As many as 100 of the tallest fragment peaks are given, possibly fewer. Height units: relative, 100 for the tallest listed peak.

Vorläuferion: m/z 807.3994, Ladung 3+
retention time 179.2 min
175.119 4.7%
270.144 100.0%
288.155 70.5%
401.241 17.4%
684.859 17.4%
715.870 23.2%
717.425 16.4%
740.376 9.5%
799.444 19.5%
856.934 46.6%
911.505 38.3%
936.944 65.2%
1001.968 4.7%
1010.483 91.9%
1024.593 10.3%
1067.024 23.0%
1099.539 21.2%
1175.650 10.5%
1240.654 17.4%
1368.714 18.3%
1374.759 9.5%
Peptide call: SSIIFC[Carbamidomethyl]SEQGASELGHTASVLAR
Chance of being right: 90%
PTMs: carbamidomethylation on C6 | Chemical formula: C102H166N30O36S | Mass error: -1.6 ppm | Intensity explained: 87% | Bond coverage: 10 of 22 | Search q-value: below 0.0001
What each peak is: 175.119 is y1, 717.425 is y7, 911.505 is y9, 1024.593 is y10, 1240.654 is y12, 1368.714 is y14, 684.859 is y14^2, 856.934 is y17^2, 936.944 is y18^2, 1010.483 is y19^2, 1067.024 is y20^2, 288.155 is b3, 401.241 is b4, 740.376 is y15-NH3^2, 1001.968 is y19-NH3^2, 270.144 is b3-H2O

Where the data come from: Sample origin: Pseudomonas putida KT2440. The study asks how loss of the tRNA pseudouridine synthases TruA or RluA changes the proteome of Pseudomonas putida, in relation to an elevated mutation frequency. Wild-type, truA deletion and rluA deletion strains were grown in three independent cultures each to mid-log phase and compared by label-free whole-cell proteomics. Cleavage enzyme: trypsin. Acquisition was done on LTQ Orbitrap XL.